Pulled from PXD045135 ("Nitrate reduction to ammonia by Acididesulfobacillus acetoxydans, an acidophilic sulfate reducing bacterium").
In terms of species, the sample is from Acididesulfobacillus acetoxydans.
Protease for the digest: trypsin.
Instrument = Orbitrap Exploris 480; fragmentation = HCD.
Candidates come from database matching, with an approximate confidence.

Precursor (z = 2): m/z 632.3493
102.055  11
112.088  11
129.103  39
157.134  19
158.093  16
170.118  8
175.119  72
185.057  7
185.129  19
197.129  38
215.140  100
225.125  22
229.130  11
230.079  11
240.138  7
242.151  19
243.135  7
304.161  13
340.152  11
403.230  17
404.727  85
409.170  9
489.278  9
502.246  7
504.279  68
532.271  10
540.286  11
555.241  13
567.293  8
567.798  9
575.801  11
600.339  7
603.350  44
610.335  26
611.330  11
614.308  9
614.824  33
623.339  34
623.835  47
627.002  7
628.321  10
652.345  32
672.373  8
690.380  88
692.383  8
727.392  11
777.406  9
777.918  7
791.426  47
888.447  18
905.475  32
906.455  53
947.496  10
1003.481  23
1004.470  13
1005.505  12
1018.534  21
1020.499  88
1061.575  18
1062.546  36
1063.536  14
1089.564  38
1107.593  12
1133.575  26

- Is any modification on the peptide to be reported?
  Nope.

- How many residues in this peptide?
  The peptide has 12 residues.

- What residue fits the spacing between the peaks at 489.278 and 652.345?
  The gap equals 163.067 and corresponds to tyrosine (Y), which has a residue mass of 163.063.

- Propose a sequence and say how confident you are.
  LAGVDRYATAAR
Confidence: 0.99

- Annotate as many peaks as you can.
  112.088 → Imm-R-NH3
157.134 → a2
158.093 → y1-NH3
175.119 → y1
185.129 → b2
229.130 → y2-NH3
242.151 → b3
404.727 → y7++
489.278 → y5
540.286 → y10++
567.293 → y11-NH3++
567.798 → y11-NH3++ isotope
575.801 → y11++
623.339 → parent-H2O++
623.835 → parent-NH3++
652.345 → y6
791.426 → y7-NH3
905.475 → y8-H2O
906.455 → y8-NH3
947.496 → b9
1005.505 → y9-NH3
1018.534 → b10
1061.575 → a11
1062.546 → y10-NH3
1089.564 → b11
1133.575 → y11-NH3
Likely interfering peptide: EIDNTSVTVER/2 at m/z 631.82, with b2 243.135, y2 304.161, y3 403.230, y4 504.279, y5 603.350, y6 690.380, y9 1020.499